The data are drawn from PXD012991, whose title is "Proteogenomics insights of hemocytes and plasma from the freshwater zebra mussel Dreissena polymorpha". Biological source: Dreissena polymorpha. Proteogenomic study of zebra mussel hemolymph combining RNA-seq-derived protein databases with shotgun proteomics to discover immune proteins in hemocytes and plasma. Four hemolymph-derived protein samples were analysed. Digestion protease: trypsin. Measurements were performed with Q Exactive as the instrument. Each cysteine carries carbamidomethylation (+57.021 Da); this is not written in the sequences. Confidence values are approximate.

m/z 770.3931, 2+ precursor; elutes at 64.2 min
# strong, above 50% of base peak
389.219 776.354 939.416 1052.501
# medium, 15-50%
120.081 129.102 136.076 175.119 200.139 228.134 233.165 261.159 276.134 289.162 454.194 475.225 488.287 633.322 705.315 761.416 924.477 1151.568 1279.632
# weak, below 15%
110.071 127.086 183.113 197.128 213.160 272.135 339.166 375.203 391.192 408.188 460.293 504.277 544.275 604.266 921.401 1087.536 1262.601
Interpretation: IFQVLYATEGENR (prob. 0.99)
Elemental formula: C69H106N18O22 | Calculated monoisotopic mass: 1538.7729 Da | Precursor mass error: -0.8 ppm | Explained intensity: 77% | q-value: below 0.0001 | Neutral mass: 1538.772 Da
Fragment matches: 120.081 = F immonium | 136.076 = Y immonium | 175.119 = y(1) | 200.139 = internal QV-CO | 213.160 = internal VL | 228.134 = internal QV | 233.165 = a(2) | 261.159 = b(2) | 272.135 = y(2)-NH3 | 276.134 = internal FQ | 289.162 = y(2) | 375.203 = internal FQV | 389.219 = b(3) | 460.293 = a(4) | 475.225 = y(4) | 488.287 = b(4) | 604.266 = y(5) | 705.315 = y(6) | 776.354 = y(7) | 921.401 = y(8)-H2O | 939.416 = y(8) | 1052.501 = y(9) | 1151.568 = y(10) | 1262.601 = y(11)-NH3 | 1279.632 = y(11)